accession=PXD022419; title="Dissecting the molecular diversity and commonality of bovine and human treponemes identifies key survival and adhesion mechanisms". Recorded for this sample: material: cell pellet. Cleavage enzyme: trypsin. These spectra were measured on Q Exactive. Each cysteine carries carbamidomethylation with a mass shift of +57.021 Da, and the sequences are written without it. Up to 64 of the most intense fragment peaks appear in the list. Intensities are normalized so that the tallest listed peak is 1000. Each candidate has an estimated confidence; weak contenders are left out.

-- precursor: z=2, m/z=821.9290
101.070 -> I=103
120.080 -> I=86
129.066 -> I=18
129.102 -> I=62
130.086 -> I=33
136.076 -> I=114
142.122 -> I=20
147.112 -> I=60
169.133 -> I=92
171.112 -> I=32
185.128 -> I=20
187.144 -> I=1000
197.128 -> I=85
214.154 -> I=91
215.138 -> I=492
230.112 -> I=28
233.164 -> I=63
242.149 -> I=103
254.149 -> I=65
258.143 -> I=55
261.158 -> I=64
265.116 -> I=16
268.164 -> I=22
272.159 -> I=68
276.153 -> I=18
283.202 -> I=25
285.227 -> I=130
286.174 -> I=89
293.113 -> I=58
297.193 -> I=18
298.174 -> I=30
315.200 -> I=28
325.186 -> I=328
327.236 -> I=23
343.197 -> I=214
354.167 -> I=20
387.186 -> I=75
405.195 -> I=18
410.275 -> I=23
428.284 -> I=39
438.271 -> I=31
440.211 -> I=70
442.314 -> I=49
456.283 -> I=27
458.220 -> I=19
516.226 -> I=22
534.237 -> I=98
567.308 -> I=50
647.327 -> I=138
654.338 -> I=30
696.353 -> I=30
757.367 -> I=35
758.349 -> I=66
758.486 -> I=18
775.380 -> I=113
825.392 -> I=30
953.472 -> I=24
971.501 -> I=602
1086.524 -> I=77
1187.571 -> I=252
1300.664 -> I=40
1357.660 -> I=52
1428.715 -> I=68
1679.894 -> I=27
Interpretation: TLAGITDPVQLEEEK
How sure: 99%
Runners-up: n/a
Modifications: none
Molecular formula: C71H119N17O27
Error: -1.6 ppm
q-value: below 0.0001
Protein match: Phospholipid/glycerol acyltransferase domain-containing protein (HMPREF9195_00819, A0AA87TFA3)
Peak labels:
101.070 -> I=103 [imm(Q)]
120.080 -> I=86 [unassigned]
129.066 -> I=18 [internal-AG]
129.102 -> I=62 [y1-18]
130.086 -> I=33 [y1-17]
136.076 -> I=114 [unassigned]
142.122 -> I=20 [unassigned]
147.112 -> I=60 [y1]
169.133 -> I=92 [unassigned]
171.112 -> I=32 [internal-GI]
185.128 -> I=20 [internal-LA]
187.144 -> I=1000 [a2]
197.128 -> I=85 [b2-18]
214.154 -> I=91 [internal-QL-28]
215.138 -> I=492 [b2]
230.112 -> I=28 [unassigned]
233.164 -> I=63 [unassigned]
242.149 -> I=103 [internal-QL]
254.149 -> I=65 [internal-GIT-18]
258.143 -> I=55 [y2-18]
261.158 -> I=64 [unassigned]
265.116 -> I=16 [unassigned]
268.164 -> I=22 [b3-18]
272.159 -> I=68 [internal-GIT]
276.153 -> I=18 [y2]
283.202 -> I=25 [unassigned]
285.227 -> I=130 [unassigned]
286.174 -> I=89 [b3]
293.113 -> I=58 [unassigned]
297.193 -> I=18 [unassigned]
298.174 -> I=30 [unassigned]
315.200 -> I=28 [a4]
325.186 -> I=328 [b4-18]
327.236 -> I=23 [unassigned]
343.197 -> I=214 [b4]
354.167 -> I=20 [unassigned]
387.186 -> I=75 [y3-18]
405.195 -> I=18 [y3]
410.275 -> I=23 [unassigned]
428.284 -> I=39 [a5]
438.271 -> I=31 [b5-18]
440.211 -> I=70 [internal-DPVQ]
442.314 -> I=49 [unassigned]
456.283 -> I=27 [b5]
458.220 -> I=19 [unassigned]
516.226 -> I=22 [y4-18]
534.237 -> I=98 [y4]
567.308 -> I=50 [internal-PVQLE]
647.327 -> I=138 [y5]
654.338 -> I=30 [b7-18]
696.353 -> I=30 [internal-PVQLEE]
757.367 -> I=35 [y6-18]
758.349 -> I=66 [y6-17]
758.486 -> I=18 [unassigned]
775.380 -> I=113 [y6]
825.392 -> I=30 [unassigned]
953.472 -> I=24 [unassigned]
971.501 -> I=602 [y8]
1086.524 -> I=77 [y9]
1187.571 -> I=252 [y10]
1300.664 -> I=40 [y11]
1357.660 -> I=52 [unassigned]
1428.715 -> I=68 [y13]
1679.894 -> I=27 [unassigned]